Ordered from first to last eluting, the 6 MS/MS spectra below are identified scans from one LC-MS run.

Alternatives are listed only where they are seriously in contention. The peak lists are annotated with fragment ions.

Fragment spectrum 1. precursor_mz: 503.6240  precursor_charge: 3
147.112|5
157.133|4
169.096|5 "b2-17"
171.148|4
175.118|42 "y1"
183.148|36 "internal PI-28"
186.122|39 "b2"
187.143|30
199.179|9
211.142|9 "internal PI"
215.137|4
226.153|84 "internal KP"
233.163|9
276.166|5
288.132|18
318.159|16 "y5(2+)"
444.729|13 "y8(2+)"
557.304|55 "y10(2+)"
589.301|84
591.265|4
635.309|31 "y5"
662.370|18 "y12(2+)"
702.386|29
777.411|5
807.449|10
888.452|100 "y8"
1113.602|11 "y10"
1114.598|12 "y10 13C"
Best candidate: GKPIPKPGVPESFR
Probability correct: 0.90
Monoisotopic mass: 1507.8511 Da; Share of listed intensity explained: 68%; Order taken from the database: G1-K2, P3-I4, P5-K6, P7-V9, P10-F13

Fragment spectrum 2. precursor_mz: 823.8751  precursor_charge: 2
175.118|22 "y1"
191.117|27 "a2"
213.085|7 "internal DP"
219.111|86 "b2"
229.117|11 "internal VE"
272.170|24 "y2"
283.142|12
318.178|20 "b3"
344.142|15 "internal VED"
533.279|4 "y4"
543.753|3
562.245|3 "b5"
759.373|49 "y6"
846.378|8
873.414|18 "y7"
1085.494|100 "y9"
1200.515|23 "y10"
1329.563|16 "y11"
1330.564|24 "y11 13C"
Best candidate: FAVEDPDNPENFPR
Probability correct: 0.99
Monoisotopic mass: 1645.7372 Da; Share of listed intensity explained: 95%; Order taken from the database: F1-A2, P6-D7, P9-E10, N11-F12

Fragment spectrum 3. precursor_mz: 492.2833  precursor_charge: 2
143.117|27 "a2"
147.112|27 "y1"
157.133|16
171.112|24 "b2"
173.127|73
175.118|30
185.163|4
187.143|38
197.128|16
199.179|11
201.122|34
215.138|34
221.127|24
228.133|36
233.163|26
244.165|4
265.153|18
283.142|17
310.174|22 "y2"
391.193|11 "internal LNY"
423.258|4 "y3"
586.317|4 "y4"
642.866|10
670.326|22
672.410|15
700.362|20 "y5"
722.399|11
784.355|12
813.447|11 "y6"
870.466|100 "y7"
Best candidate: LGLNYLYK
Probability correct: 0.99
Monoisotopic mass: 982.5488 Da; Share of listed intensity explained: 36%; Order taken from the database: none

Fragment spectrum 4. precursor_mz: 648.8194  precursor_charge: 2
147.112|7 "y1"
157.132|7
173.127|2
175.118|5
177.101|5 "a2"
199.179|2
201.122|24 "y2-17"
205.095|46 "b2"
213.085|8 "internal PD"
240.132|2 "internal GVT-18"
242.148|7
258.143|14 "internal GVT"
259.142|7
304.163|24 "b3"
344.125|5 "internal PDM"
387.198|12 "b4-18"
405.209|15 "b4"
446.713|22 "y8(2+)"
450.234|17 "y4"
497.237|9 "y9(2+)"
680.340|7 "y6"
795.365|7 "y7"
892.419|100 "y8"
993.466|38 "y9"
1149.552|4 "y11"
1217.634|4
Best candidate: FGVTPDMVTMAK
Probability correct: 0.99
Monoisotopic mass: 1295.6254 Da; Share of listed intensity explained: 92%; Order taken from the database: M7-V8, T9-A11

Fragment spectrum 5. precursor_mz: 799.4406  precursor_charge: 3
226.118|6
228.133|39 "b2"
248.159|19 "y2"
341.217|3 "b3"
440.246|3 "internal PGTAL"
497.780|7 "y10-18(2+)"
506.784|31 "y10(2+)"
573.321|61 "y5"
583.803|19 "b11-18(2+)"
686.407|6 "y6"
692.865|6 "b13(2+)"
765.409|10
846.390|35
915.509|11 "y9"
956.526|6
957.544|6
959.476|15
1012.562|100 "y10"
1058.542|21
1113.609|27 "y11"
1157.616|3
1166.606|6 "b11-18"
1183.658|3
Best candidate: VQLEDKELAASVTPGTALPLDTK
Probability correct: 0.90
Monoisotopic mass: 2395.2846 Da; Share of listed intensity explained: 77%; Order taken from the database: V1-Q2, E4-V12, G15-A17, P19-D21, T22-K23

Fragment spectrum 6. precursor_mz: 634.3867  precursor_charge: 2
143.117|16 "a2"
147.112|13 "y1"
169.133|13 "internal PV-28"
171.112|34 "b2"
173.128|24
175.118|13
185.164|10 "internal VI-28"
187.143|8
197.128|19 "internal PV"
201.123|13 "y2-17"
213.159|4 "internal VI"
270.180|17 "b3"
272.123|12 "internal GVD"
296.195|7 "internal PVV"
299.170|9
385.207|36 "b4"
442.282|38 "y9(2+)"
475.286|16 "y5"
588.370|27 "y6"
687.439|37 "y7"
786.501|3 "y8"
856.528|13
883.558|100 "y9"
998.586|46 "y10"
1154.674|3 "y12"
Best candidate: LGVDPVVISGIAK
Probability correct: 0.99
Monoisotopic mass: 1266.7547 Da; Share of listed intensity explained: 87%; Order taken from the database: S9-A12

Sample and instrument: Sample conditions: organism: Homo sapiens; material: dental calculus (archaeological); extract: SP3 protein extraction, trypsin digest. Enzyme used for proteolysis: trypsin. Analysis was carried out on Q Exactive.